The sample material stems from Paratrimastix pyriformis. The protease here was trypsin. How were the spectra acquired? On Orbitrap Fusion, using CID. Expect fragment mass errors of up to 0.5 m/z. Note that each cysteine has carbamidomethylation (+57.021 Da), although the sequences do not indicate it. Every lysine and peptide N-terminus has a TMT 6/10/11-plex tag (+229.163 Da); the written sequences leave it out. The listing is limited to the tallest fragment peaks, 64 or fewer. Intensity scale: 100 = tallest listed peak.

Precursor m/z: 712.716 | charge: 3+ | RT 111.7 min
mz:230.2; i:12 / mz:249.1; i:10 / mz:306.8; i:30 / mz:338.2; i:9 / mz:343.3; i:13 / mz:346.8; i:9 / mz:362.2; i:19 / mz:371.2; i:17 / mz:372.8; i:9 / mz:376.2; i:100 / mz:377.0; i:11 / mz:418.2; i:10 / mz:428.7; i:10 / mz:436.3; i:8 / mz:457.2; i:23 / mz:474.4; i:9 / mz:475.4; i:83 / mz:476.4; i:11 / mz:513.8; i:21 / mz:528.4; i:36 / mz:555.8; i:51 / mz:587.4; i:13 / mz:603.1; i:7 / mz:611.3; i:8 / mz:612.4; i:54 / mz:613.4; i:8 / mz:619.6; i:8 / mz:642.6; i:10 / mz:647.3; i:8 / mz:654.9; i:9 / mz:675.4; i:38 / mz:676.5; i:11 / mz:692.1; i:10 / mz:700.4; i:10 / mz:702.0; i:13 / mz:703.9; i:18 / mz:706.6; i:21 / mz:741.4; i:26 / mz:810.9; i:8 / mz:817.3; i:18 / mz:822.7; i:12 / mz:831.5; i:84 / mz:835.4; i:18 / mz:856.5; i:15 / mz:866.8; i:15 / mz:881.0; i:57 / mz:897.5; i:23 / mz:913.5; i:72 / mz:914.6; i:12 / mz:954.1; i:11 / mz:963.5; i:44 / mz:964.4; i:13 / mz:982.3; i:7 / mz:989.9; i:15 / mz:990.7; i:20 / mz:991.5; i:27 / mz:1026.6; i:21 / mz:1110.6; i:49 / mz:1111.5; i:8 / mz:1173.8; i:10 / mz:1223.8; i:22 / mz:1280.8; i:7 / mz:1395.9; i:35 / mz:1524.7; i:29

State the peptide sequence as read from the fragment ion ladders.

The precursor appears at m/z 712.716 with charge 3+; its neutral mass is 2135.126 Da.

With water plus a proton (19.018) as the starting point, the y ladder from the C-terminus reads:
y1 376.2: +357.2 = K(+229.16)
y2 475.4: +99.2 = V
y4 741.4: +266.0 = a mass that would fit E + H
y5 856.5: +115.1 = D
y6 913.5: +57.0 = G
y7 1026.6: +113.1 = L/I
Mass difference, last y ion to MH+: 1109.5 = an unassigned stretch

With a proton (1.007) as the starting point, the b ladder from the N-terminus reads:
b1 343.3: +342.3 = L/I with the terminal +229.16
b3 528.4: +185.1 = a mass that would fit A + N, or G + Q
b4 675.4: +147.0 = F
b5 835.4: +160.0 = C(+57.02)
b6 963.5: +128.1 = Q
b7 1110.6: +147.1 = F
b8 1223.8: +113.2 = L/I
b9 1280.8: +57.0 = G
b10 1395.9: +115.1 = D
b11 1524.7: +128.8 = E
The last b ion falls 593.4 short of MH+ minus water, which corresponds to an unassigned stretch

The complement of y 475.4 lies 137.0 from b 1524.7: H

These steps get as far as L[gap 185.1]FCQFLGDEHVK, leaving the gaps open. L is written for L/I.

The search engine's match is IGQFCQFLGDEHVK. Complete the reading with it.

GQ accounts for the 185.1 gap (calc. 185.080).
Its calculated mass is 2135.124 Da, and the precursor gives 2135.126.

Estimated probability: 0.99
Marked peaks: 376.2 is y1+, 831.5 is b12++, 475.4 is y2+, 913.5 is y6+, 881.0 is b13++, 612.4 is y3+ or b8++, 555.8 is b7++, 1110.6 is b7+, 963.5 is b6+, 675.4 is b4+, 528.4 is b3+, 1395.9 is b10+, 306.8 is y3++, 1524.7 is b11+, 741.4 is y4+, 457.2 is y6++ or y2-H2O+, 897.5 is y13++, 1223.8 is b8+, 1026.6 is y7+, 513.8 is y7++, 835.4 is b5+, 371.2 is y4++, 856.5 is y5+, 964.4 is b6+ 13C, 343.3 is b1+, 587.4 is y8++, 914.6 is y6+ 13C, 676.5 is b4+ 13C, 476.4 is y2+ 13C, 428.7 is y5++ or y9-H2O+++, 418.2 is b5++, 1111.5 is b7+ 13C, 647.3 is a4+, 1280.8 is b9+, 603.1 is b8-H2O++